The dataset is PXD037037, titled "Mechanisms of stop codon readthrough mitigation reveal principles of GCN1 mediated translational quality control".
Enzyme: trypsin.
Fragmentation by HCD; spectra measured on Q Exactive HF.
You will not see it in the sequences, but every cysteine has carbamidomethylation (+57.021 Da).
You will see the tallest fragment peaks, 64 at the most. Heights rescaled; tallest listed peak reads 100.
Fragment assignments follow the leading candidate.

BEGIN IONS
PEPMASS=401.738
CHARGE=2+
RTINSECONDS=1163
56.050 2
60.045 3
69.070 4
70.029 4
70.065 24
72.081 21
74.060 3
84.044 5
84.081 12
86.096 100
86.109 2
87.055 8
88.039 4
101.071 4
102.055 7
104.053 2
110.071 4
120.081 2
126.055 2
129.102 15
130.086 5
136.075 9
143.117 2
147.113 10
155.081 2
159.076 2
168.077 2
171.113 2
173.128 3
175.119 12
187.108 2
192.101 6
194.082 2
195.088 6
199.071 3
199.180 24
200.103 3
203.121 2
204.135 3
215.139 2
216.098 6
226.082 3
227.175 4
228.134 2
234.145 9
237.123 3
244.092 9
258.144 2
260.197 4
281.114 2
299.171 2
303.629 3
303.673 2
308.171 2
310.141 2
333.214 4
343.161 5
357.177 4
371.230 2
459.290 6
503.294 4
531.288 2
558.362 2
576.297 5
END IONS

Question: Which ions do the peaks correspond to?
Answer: 147.113 = y1 +K | 234.145 = y2 +S | 333.214 = y3 +V | 576.297 = y5 +NE | 227.175 = b2 +II | 129.102 = y1-H2O | 130.086 = y1-NH3 | 199.180 = a2 | 187.108 = internal VS | 216.098 = internal NE-CO | 226.082 = internal NE-H2O | 228.134 = internal IN | 244.092 = internal NE | 343.161 = internal NEV | 357.177 = internal INE | 60.045 = S immonium | 72.081 = V immonium | 84.044 = E-H2O immonium | 84.081 = K-NH3 immonium | 86.096 = L/I immonium | 87.055 = N immonium | 102.055 = E immonium

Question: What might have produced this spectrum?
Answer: IINEVSK (fairly high)

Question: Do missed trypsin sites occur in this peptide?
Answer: Count: 0.

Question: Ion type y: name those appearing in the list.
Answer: y1, y2, y3 and y5.

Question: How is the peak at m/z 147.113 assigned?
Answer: m/z 147.113 is assigned as y1, that is, the last residue (K), charge 1+.